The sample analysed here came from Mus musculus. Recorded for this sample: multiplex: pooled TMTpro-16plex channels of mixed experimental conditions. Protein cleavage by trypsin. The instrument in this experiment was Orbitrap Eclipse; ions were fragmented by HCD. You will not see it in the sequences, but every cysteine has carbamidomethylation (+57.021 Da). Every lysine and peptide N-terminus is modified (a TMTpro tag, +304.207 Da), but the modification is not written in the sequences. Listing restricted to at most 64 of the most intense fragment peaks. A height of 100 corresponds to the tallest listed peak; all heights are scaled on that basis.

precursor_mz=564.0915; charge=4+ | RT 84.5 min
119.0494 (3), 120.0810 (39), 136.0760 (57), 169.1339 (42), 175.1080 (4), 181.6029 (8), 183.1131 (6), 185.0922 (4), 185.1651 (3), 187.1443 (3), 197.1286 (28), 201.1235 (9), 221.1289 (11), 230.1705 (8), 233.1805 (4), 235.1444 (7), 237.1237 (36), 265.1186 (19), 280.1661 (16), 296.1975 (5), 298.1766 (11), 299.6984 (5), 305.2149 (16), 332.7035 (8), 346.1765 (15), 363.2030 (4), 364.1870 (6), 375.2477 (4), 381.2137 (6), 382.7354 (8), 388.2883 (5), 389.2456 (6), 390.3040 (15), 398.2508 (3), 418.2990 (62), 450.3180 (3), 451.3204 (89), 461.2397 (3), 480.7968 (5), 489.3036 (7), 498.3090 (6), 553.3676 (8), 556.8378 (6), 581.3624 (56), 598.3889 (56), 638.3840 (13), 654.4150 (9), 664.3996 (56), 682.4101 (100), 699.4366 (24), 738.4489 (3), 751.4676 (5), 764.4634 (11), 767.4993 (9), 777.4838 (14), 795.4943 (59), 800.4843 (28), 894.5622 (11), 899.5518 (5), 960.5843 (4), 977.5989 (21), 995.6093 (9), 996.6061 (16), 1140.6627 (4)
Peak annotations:
immonium F: 120.0810
immonium Y: 136.0760
VP-CO internal: 169.1339
VT-H2O internal: 183.1131
VP internal: 197.1286
VT internal: 201.1235
YT-CO internal: 237.1237
YT internal: 265.1186
PVT-H2O internal: 280.1661
VPV internal: 296.1975
PVT internal: 298.1766
y2++: 299.6984
tag ion: 305.2149
VTY-H2O internal: 346.1765
VTY internal: 364.1870
a1: 390.3040
b1: 418.2990
y1: 451.3204
TYVP internal: 461.2397
a2: 553.3676
b2: 581.3624
y2: 598.3889
a3: 654.4150
b3-H2O: 664.3996
b3: 682.4101
y3: 699.4366
a4: 767.4993
b4-H2O: 777.4838
b4: 795.4943
y4: 800.4843
b5: 894.5622
y5: 899.5518
b6-H2O: 977.5989
b6: 995.6093
y6: 996.6061
b7-H2O: 1140.6627
Sequences that fit: {"LYTLVTYVPVTTFK": "99%"}
Share of listed intensity explained: 85%; Species: Mus musculus; Precursor neutral mass: 2252.337 Da; Residues whose order the peaks leave open: Y7-V8